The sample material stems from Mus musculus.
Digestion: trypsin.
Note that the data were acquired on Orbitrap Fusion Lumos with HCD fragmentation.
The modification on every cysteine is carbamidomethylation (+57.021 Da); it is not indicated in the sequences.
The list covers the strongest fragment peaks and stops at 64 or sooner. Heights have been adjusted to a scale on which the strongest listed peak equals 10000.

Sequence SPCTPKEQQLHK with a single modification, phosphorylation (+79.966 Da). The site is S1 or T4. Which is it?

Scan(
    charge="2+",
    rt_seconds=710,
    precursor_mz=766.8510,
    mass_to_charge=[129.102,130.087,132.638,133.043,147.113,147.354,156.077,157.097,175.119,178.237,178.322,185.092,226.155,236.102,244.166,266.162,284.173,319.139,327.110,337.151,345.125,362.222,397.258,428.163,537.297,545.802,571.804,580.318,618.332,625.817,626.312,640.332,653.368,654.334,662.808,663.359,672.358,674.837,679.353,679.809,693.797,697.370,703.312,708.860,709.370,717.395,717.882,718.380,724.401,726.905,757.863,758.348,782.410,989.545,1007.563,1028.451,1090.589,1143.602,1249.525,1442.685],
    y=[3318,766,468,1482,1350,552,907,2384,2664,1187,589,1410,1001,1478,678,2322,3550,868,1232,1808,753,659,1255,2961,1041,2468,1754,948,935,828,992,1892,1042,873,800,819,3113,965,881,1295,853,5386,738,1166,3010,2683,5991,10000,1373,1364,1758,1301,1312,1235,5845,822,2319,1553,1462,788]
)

The observation of b2 at 185.092 and b3 at 345.125 is consistent with T4 and inconsistent with S1. The position is T4, as in SPCT(ph)PKEQQLHK.

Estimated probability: 0.99
Explained peaks:
| m/z | ion |
|---|---|
| 147.113 | y1 |
| 284.173 | y2 |
| 397.258 | y3 |
| 653.368 | y5 |
| 782.410 | y6 |
| 1007.563 | y8 |
| 185.092 | b2 |
| 345.125 | b3 |
| 1249.525 | b10 |
| 693.797 | b11^2+ |
| 129.102 | y1-H2O |
| 130.087 | y1-NH3 |
| 266.162 | y2-H2O |
| 989.545 | y8-H2O |
| 1090.589 | y9-H3PO4 |
| 545.802 | y9-H3PO4^2+ |
| 625.817 | y10-H3PO4^2+ |
| 327.110 | b3-H2O |
| 428.163 | b4-H3PO4 |
| 157.097 | a2 |
| 758.348 | precursor-NH3^2+ |
| 724.401 | int PKEQQL |
| 133.043 | imm. C(cam) |